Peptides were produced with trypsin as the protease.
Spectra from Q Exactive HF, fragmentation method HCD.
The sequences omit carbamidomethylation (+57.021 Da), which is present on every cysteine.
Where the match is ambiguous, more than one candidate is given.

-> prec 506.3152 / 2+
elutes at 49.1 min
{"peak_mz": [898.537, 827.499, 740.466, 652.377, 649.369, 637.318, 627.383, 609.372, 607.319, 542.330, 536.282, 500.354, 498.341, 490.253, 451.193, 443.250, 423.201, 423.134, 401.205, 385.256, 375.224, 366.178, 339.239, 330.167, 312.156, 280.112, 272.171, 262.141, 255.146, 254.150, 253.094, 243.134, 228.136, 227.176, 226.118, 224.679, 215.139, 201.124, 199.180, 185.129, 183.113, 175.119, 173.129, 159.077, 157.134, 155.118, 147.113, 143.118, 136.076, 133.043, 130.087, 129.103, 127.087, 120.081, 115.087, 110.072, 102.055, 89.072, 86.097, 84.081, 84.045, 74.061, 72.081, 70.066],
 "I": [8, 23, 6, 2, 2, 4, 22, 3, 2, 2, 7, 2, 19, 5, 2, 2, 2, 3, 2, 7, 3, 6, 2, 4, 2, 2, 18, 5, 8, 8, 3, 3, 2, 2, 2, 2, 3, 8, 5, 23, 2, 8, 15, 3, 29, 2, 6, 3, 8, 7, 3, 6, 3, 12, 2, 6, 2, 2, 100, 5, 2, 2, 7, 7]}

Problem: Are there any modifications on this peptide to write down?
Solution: Modifications to report: none.

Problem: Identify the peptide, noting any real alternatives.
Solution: IASLELIPR
Chance of being right: 99%

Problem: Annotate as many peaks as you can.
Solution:
86.10 imm(L/I)
157.13 a2
827.50 y7
185.13 b2
498.34 y4
272.17 y2
173.13 int SL-CO
254.15 b3-H2O
898.54 y8
255.15 y2-NH3
175.12 y1
201.12 int SL
385.26 y3
70.07 imm(P)
199.18 int LI-CO
330.17 int SLE
243.13 int LE
215.14 int LE-CO
159.08 int AS
227.18 int LI
84.05 imm(E-H2O)
443.25 int SLEL
102.06 imm(E)
183.11 int SL-H2O
312.16 int SLE-H2O
401.21 int ASLE
Further peaks fit a co-eluting peptide: IDHIGIACFDLDK (3+, m/z 506.26): y1 147.11, y2 262.14, b3 366.18, y3 375.22, y4 490.25, b5 536.28, y5 637.32, b6 649.37